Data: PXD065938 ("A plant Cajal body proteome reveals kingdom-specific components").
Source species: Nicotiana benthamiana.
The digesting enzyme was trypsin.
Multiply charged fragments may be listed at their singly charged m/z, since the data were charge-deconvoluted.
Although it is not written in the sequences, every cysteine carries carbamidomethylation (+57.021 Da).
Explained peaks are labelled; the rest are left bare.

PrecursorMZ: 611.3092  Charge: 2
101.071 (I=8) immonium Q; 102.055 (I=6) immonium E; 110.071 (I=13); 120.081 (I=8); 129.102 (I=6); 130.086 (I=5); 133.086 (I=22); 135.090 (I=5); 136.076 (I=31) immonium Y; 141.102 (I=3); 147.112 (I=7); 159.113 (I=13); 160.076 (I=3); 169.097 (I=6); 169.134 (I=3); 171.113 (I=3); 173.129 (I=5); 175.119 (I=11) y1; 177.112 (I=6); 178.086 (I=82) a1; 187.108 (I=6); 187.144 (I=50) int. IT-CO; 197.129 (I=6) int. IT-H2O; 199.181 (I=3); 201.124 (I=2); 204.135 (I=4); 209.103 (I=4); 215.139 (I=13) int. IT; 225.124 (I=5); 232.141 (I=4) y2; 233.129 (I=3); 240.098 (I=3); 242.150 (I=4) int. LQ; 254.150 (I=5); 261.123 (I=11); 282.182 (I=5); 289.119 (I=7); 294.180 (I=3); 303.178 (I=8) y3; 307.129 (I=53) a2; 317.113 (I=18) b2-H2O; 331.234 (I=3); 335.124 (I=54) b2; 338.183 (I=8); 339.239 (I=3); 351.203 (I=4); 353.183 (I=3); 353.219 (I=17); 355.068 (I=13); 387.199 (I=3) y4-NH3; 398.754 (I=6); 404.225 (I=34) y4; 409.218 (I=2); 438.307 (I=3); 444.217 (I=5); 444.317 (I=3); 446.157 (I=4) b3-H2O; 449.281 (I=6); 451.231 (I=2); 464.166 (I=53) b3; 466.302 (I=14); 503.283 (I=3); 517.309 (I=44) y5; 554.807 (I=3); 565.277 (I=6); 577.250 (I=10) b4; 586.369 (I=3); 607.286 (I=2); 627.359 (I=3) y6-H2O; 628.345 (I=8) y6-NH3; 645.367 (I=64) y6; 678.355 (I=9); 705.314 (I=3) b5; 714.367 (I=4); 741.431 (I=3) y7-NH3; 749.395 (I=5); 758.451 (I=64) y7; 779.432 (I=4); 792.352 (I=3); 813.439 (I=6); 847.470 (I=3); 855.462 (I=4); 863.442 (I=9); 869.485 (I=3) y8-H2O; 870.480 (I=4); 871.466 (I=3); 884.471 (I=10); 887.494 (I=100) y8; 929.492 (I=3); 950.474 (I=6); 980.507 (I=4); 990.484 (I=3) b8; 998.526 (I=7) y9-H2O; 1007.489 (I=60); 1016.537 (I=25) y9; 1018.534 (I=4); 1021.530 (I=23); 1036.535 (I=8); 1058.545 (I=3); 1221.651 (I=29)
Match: (+42.01)-YEELQITAGR (prob. 0.80) or another sequence or form (prob. 0.20)